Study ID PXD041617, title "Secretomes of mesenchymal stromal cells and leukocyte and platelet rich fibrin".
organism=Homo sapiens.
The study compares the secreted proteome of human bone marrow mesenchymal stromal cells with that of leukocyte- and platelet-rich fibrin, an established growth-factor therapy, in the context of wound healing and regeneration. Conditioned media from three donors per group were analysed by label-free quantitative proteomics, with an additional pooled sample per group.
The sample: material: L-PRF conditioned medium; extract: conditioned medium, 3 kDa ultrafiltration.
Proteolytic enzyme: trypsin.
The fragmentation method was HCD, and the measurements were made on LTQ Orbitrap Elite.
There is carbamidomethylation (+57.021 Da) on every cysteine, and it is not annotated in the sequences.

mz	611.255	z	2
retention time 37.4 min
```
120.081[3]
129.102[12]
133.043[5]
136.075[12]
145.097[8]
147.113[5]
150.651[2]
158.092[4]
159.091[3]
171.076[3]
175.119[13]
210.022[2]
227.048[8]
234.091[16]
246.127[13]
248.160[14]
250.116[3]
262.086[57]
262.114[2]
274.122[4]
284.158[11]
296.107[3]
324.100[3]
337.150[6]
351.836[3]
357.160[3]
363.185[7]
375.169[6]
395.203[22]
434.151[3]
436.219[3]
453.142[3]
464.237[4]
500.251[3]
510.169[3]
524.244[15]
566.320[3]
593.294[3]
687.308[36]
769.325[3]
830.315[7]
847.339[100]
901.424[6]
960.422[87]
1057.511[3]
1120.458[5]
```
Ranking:
- TCICYEGYR | 0.99
Formula: C51H76N14O17S2
Share of listed intensity explained: 77%
Cleavages seen: 7 of 8
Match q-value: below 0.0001
From protein: Latent-transforming growth factor beta-binding protein 1 (LTBP1, Q14766)
Measured neutral mass: 1220.495 Da
Termini: one end was not made by the enzyme
Identified fragments: 175.12 = y1 | 395.20 = y3 | 524.24 = y4 | 687.31 = y5 | 847.34 = y6 | 960.42 = y7 | 1120.46 = y8 | 262.09 = b2 | 375.17 = b3 | 158.09 = y1-NH3 | 830.32 = y6-NH3 | 357.16 = b3-H2O | 234.09 = a2 | 246.13 = internal-CI-CO | 274.12 = internal-CI | 296.11 = internal-CY-CO | 324.10 = internal-CY | 434.15 = internal-CIC | 453.14 = internal-CYE | 133.04 = imm. C(cam) | 136.08 = imm. Y